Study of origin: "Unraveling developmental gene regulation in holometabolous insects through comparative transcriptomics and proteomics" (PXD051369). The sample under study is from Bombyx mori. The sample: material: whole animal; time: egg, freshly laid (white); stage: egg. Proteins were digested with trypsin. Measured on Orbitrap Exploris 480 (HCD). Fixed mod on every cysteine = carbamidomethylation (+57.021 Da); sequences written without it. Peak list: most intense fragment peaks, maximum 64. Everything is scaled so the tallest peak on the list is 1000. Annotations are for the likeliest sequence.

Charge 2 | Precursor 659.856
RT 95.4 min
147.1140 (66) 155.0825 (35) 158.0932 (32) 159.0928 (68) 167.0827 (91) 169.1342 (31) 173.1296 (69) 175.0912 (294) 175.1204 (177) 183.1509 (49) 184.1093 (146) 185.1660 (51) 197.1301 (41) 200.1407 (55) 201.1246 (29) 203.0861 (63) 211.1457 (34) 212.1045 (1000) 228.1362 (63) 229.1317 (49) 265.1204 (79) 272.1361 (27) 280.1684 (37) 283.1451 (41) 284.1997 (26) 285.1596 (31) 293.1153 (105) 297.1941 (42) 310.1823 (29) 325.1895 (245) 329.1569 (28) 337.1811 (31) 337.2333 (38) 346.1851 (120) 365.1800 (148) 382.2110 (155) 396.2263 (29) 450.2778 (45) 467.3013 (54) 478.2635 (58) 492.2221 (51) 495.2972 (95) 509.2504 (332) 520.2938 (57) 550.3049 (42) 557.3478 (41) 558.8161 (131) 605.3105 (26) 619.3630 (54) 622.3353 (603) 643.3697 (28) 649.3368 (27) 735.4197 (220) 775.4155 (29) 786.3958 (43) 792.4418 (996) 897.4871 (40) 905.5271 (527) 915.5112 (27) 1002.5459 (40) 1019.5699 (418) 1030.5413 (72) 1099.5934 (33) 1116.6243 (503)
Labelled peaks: 175.1204: y1, 346.1851: y3, 509.2504: y4, 622.3353: y5, 735.4197: y6, 792.4418: y7, 905.5271: y8, 1019.5699: y9, 1116.6243: y10, 558.8161: y10++, 203.0861: b2, 1030.5413: b10, 158.0932: y1-NH3, 272.1361: y2-NH3, 329.1569: y3-NH3, 492.2221: y4-NH3, 605.3105: y5-NH3, 775.4155: y7-NH3, 1002.5459: y9-NH3, 1099.5934: y10-NH3, 550.3049: y10-NH3++, 175.0912: a2, 184.1093: int PN-CO, 200.1407: int NL-CO, 212.1045: int PN, 228.1362: int NL, 284.1997: int LGI, 285.1596: int NLG, 325.1895: int PNL, 382.2110: int PNLG, 495.2972: int PNLGI
Proposed sequence: AMPNLGIIYGNR
Posterior probability: 99%
Not ruled out: nothing close
Molecular formula: C58H95N17O16S
Calculated mass: 1317.6863 Da
Intensity explained: 80%
Backbone bonds with an ion: 10 of 11
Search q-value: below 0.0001